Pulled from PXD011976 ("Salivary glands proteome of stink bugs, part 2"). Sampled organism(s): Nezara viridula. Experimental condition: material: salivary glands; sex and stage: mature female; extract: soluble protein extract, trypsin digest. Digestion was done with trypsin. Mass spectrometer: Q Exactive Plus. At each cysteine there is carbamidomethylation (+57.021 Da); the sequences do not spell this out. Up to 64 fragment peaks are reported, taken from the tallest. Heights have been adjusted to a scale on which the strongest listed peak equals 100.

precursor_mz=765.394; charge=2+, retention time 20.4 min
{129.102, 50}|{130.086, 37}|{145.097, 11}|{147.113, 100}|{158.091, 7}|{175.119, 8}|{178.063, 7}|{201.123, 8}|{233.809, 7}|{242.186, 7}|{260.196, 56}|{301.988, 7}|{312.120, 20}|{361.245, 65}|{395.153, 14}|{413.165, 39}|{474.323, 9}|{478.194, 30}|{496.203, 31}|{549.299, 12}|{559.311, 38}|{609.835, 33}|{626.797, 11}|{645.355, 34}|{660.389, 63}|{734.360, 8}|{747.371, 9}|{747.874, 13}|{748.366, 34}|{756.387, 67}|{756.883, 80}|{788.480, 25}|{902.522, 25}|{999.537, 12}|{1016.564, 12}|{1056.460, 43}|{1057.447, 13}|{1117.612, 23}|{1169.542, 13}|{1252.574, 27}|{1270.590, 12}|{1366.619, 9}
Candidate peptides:
1. [Gln->pyro-Glu]-QEATTNNKGEITLK: 99%
PTMs: cyclisation to pyroglutamate on the N-terminus; Calculated mass: 1528.7733 Da; Explained intensity: 84%; Backbone bonds with an ion: 11 of 13; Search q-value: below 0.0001; Protein match: IGF-II mRNA-binding protein (NEZAVI_LOCUS5128, A0A9P0H3Q6); Location: 203-216; Precursor neutral mass: 1528.773 Da; Residues the ladder does not order: Q1-E2, G9-E10
Assignments:
- 129.102: y1-18
- 130.086: y1-17
- 147.113: y1
- 242.186: y2-18
- 260.196: y2
- 312.120: b3
- 361.245: y3
- 395.153: b4-18
- 413.165: b4
- 474.323: y4
- 496.203: b5-18
- 559.311: y10^2
- 609.835: y11^2
- 626.797: b12-18^2
- 645.355: y12^2
- 660.389: y6
- 756.387: p-18^2
- 756.883: p-17^2
- 788.480: y7
- 902.522: y8
- 999.537: y9-17
- 1016.564: y9
- 1056.460: b10
- 1117.612: y10
- 1169.542: b11
- 1252.574: b12-18
- 1270.590: b12